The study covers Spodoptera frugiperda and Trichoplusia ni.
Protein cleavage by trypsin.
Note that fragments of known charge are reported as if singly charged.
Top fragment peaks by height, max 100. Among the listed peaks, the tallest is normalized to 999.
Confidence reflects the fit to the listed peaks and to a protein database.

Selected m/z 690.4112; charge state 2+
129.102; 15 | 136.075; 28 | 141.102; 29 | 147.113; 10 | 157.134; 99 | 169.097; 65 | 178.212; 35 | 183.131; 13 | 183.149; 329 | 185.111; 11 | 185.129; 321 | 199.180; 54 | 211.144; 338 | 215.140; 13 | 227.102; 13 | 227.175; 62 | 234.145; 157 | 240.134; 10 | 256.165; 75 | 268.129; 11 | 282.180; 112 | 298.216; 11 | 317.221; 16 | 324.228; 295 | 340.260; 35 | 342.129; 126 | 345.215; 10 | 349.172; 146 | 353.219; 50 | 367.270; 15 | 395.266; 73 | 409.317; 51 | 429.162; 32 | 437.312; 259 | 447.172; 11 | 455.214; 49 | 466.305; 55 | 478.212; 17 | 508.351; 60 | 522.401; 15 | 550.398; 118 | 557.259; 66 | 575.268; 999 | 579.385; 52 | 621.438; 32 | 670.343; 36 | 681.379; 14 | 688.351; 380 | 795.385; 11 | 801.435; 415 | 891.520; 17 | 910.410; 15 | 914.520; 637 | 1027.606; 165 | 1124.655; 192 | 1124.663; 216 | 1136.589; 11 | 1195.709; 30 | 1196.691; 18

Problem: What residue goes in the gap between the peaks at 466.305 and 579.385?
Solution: Spacing 113.080 -> leucine or isoleucine (L/I), residue mass 113.084.

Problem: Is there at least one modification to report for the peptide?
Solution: Yes, it bears deamidation on N11.

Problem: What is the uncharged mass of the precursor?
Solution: By the relation M = (m/z − 1.00728) × 2, M is 1378.808 Da.

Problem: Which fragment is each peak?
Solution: 129.102 = y1-18 | 141.102 = int(AP-28) | 147.113 = y1 | 157.134 = a2 | 169.097 = int(AP) | 183.149 = int(PI-28) | 185.129 = b2 | 199.180 = int(II-28) | 211.144 = int(PI) | 227.102 = int(PE) | 227.175 = int(II) | 234.145 = y2 | 240.134 = int(AAP) | 256.165 = b3 | 282.180 = int(API) | 324.228 = int(PII) | 340.260 = int(III) | 342.129 = int(PEN[+0.9840]) | 349.172 = y3 | 353.219 = b4 | 395.266 = int(APII) | 429.162 = int(PEN[+0.9840]S) | 437.312 = int(PIII) | 455.214 = int(IPEN[+0.9840]) | 466.305 = b5 | 478.212 = y4 | 550.398 = int(PIIII) | 557.259 = y5-18 | 575.268 = y5 | 579.385 = b6 | 670.343 = y6-18 | 688.351 = y6 | 801.435 = y7 | 914.520 = y8 | 1027.606 = y9 | 1124.655 = y10

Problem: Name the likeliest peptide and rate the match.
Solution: LAAPIIIIPEN[+0.9840]SK, secure

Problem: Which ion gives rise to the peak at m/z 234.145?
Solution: You are looking at y2 at m/z 234.145, which corresponds to the last 2 residues (SK), charge 1+.

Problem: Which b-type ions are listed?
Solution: b2, b3, b4, b5 and b6.